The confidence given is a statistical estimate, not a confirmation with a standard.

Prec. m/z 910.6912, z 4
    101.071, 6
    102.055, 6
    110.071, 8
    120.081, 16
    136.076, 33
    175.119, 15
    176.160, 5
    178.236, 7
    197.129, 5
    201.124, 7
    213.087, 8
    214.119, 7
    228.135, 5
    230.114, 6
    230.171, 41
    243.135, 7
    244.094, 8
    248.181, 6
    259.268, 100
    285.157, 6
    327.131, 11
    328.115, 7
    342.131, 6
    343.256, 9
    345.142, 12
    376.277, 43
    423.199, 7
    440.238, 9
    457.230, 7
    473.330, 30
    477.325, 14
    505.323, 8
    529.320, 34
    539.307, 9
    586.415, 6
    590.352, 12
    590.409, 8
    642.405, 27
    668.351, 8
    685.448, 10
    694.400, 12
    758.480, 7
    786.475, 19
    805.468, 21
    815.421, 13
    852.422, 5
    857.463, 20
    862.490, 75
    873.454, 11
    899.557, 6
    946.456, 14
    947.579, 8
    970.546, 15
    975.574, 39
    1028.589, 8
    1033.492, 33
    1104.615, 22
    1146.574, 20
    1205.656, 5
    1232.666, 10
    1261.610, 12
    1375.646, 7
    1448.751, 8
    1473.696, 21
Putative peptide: (tmt)-LADIYGIETQDIYAIGDSPNDLSMFEVAGHR
Match probability: 45%
Next best: (tmt)-LADLYGIETQDIYAIGDSPNDLSMFEVAGHR, probability 45%
Neutral mass: 3638.736 Da
Assigned peaks (first sequence): 175.12 y1; 440.24 y4; 539.31 y5; 668.35 y6; 815.42 y7; 946.46 y8; 1033.49 y9; 1146.57 y10; 1261.61 y11; 1375.65 y12; 343.26 b1; 529.32 b3; 642.41 b4; 805.47 b5; 862.49 b6; 975.57 b7; 1104.62 b8; 1205.66 b9; 1448.75 b11; 947.58 a7; 201.12 int LS; 228.14 int VAG; 230.11 int TQ; 243.14 int IE; 244.09 int QD; 327.13 int PND; 345.14 int TQD; 101.07 imm. Q; 102.06 imm. E; 110.07 imm. H; 120.08 imm. F; 136.08 imm. Y; 230.17 whole tag

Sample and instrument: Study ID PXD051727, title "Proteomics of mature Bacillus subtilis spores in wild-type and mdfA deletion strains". The sample was sourced from Bacillus subtilis PY79. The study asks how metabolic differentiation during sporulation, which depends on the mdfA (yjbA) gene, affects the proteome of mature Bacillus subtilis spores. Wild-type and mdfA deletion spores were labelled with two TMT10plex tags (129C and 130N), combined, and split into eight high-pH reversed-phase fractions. Sample conditions: strain: PY79; material: mature spores; extract: high pH reversed-phase peptide fraction; fraction: 3. Proteins were digested with trypsin. Instrument for these spectra: Orbitrap Fusion.